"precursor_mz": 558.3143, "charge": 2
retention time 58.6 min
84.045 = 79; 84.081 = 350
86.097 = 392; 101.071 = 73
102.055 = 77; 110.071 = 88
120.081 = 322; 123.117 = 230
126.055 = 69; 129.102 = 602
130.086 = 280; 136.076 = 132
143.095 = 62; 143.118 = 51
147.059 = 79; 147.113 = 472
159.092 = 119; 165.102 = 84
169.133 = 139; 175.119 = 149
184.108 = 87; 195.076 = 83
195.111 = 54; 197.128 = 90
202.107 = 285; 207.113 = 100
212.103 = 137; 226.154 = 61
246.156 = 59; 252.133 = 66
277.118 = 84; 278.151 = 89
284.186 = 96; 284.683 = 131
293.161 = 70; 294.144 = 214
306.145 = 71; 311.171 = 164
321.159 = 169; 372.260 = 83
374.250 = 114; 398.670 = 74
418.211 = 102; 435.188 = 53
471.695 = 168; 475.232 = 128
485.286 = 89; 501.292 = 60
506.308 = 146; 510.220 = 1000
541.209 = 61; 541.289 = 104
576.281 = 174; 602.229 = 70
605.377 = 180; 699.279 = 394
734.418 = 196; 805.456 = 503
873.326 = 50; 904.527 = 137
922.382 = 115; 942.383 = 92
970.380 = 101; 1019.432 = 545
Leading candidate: NPVAEVFIAR
Probability correct: 99%
Calculated mass: 1114.6135 Da
Backbone bonds with an ion: 8 of 9
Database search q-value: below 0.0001
Observed mass: 1114.614 Da
Labelled peaks: y(7) = 805.456, Imm-L/I = 86.097, Imm-F = 120.081, b(3)-NH3 = 294.144, y(6) = 734.418, y(5) = 605.377, b(3) = 311.171, y(1) = 175.119, y(4) = 506.308, b(2) = 212.103, y(8) = 904.527, a(2) = 184.108, b(2)-NH3 = 195.076, Imm-E-H2O = 84.045, Imm-E = 102.055, b(3)-H2O = 293.161, y(9)++ = 501.292, y(2) = 246.156

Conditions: This one is from Ectocarpus siliculosus. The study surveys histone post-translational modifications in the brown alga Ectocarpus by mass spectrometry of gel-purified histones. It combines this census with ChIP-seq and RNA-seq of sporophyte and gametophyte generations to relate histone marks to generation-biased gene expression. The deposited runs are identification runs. Recorded for this sample: strain: Ec32; material: histones from isolated nuclei; extract: acid-extracted histones, SDS-PAGE gel band, protease digest. The digest was prepared with trypsin. The fragmentation method was HCD, and the measurements were made on Q Exactive HF-X.